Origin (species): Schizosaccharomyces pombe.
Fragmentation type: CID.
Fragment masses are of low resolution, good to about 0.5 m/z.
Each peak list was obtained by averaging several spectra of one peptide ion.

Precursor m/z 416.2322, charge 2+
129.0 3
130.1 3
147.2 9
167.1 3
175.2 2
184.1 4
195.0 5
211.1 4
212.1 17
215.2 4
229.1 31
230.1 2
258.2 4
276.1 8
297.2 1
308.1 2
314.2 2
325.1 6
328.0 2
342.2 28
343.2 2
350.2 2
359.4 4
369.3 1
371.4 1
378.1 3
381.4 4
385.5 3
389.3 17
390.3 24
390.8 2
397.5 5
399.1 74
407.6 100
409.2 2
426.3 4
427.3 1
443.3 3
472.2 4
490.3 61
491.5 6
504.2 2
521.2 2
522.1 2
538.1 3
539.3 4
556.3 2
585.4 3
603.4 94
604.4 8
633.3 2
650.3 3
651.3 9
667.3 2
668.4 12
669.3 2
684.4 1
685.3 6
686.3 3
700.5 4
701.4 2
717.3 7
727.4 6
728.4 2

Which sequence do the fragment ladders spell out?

The precursor at m/z 416.2322 with charge 2+ has a neutral mass of 830.450 Da.

y ladder, starting at 19.018 for water plus a proton, read from the C-terminus:
y1 147.2: +128.2 = K/Q
y2 276.1: +128.9 = E
y3 389.3: +113.2 = L/I
y4 490.3: +101.0 = T
y5 603.4: +113.1 = L/I
Step from the final y ion to the whole peptide (MH+): 228.1 = possibly D + L/I, or E + V, or M + P, or N + N (order not shown)

The b series goes from the N-terminus, and its starting value is a proton (1.007):
b2 229.1: +228.1 = possibly D + L/I, or E + V, or M + P, or N + N (order not shown)
b3 342.2: +113.1 = L/I
b4 443.3: +101.1 = T
b6 685.3: +242.0 = possibly E + L/I, or K/Q + N (order not shown)
From the final b ion to the whole peptide (MH+ minus water): 128.1 = K/Q

Putting the steps together: {228.1}LTLE(K/Q). This is not a full sequence. L is written for L/I.

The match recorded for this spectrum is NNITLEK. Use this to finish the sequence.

The gap of 228.1 is NN, calculated 228.086.
Calculated mass 830.450 Da; observed 830.450 Da.

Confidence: very high, 99%
Annotation: y1 at 147.2, y2 at 276.1, y3 at 389.3, y4 at 490.3, y5 at 603.4, b2 at 229.1, b3 at 342.2, b4 at 443.3, b6 at 685.3, y1-NH3 at 130.1, y2-H2O at 258.2, y4-H2O at 472.2, y5-H2O at 585.4, b2-H2O at 211.1, b2-NH3 at 212.1, b3-NH3 at 325.1, b4-NH3 at 426.3, b5-NH3 at 539.3, b6-H2O at 667.3, b6-NH3 at 668.4, parent-H2O^2 at 407.6, y5 isotope at 604.4, b6-NH3 isotope at 669.3, b6 isotope at 686.3